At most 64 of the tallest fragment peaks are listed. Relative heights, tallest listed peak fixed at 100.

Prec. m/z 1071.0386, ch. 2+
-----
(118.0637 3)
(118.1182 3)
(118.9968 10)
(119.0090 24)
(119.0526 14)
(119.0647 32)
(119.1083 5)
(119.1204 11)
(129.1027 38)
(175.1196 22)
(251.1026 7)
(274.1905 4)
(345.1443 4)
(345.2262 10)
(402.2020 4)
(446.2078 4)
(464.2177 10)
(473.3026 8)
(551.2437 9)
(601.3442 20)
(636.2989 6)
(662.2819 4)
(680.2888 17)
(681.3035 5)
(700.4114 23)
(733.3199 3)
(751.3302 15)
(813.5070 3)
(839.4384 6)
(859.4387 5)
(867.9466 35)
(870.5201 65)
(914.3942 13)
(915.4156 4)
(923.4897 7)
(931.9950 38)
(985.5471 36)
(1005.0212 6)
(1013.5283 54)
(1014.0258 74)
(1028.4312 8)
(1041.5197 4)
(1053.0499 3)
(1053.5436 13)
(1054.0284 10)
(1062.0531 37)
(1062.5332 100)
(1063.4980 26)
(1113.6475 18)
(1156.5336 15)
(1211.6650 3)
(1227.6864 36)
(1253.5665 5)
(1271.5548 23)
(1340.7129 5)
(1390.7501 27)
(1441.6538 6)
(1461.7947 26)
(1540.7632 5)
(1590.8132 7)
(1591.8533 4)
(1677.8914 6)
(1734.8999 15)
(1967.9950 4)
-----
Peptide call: DYKGSEAYNKDGIVQQAVR, probability 99%
Mods: none | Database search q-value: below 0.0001 | Protein's organism: Nitratidesulfovibrio vulgaris | Residues the ladder does not order: none
What each peak is: y1 at 175.1196 | a2 at 251.1026 | y2 at 274.1905 | GSEA internal at 345.1443 | y3 at 345.2262 | KGSE internal at 402.2020 | b4-H2O at 446.2078 | b4 at 464.2177 | b5 at 551.2437 | y5 at 601.3442 | b6-H2O at 662.2819 | b6 at 680.2888 | y6 at 700.4114 | b7-H2O at 733.3199 | b7 at 751.3302 | y7 at 813.5070 | y15(2+) at 839.4384 | y16-NH3(2+) at 859.4387 | y16(2+) at 867.9466 | y8 at 870.5201 | b8 at 914.3942 | y17-NH3(2+) at 923.4897 | y17(2+) at 931.9950 | y9 at 985.5471 | y18-NH3(2+) at 1005.0212 | y18(2+) at 1013.5283 | y18(2+)+i at 1014.0258 | b9 at 1028.4312 | precursor-H2O(2+) at 1062.0531 | precursor-NH3(2+) at 1062.5332 | y10 at 1113.6475 | b10 at 1156.5336 | y11 at 1227.6864 | b11-H2O at 1253.5665 | b11 at 1271.5548 | y12 at 1390.7501 | b13 at 1441.6538 | y13 at 1461.7947 | b14 at 1540.7632 | y14 at 1590.8132 | y15 at 1677.8914 | y16 at 1734.8999

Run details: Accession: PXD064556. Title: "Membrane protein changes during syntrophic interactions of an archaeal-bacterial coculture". The study's record names Nitratidesulfovibrio vulgaris str. Hildenborough and Methanococcus maripaludis S2. The sample: material: whole cells; medium: CCMA medium, anaerobic, 37 °C; time: stationary phase. Proteins were digested with trypsin. Mass spectrometer Orbitrap Exploris 480, fragmentation HCD.